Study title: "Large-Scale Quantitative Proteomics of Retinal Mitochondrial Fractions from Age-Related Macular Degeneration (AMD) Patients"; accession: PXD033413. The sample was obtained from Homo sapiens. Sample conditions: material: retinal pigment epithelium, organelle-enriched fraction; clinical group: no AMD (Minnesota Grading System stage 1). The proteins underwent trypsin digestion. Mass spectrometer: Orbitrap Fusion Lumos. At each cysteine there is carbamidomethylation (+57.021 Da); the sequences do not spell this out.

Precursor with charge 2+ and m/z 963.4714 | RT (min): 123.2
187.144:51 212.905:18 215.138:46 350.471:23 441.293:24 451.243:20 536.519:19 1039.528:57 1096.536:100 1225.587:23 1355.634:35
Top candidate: TIVADAMQGPAAYSDLFR
Probability correct: 60%
Other possibilities: something unlisted (prob. 40%)
Neutral mass: 1924.928 Da
Fragment ions: 187.144 (a2) | 215.138 (b2) | 1039.528 (y9) | 1096.536 (y10) | 1355.634 (y12)